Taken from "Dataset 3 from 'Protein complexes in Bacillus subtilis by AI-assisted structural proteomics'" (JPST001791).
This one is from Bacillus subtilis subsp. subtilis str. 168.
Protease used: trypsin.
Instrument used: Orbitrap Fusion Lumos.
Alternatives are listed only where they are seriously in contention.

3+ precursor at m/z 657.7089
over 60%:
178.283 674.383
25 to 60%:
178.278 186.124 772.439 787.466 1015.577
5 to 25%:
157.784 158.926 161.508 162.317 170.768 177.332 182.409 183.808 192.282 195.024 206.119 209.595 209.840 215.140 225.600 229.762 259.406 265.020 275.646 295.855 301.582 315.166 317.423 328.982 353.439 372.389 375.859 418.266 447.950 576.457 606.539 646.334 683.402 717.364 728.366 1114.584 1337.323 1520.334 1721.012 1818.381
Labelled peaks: 418.266: y(4), 674.383: y(7), 787.466: y(8), 1015.577: y(10), 772.439: y(15)++, 315.166: b(3), 186.124: a(2)
Best candidate: NVTILTNSLDIINAASALK
How sure: probable
Other candidates: none found
Mods: none | Elemental formula: C86H151N23O29 | Monoisotopic mass: 1970.1048 Da | Precursor mass error: +0.0 ppm | Explained intensity: 28% | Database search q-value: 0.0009 | From protein: HTH-type transcriptional regulator IolR (iolR, P46337) | Location: 114-132 | Taxon: Bacillus subtilis | Observed mass: 1970.105 Da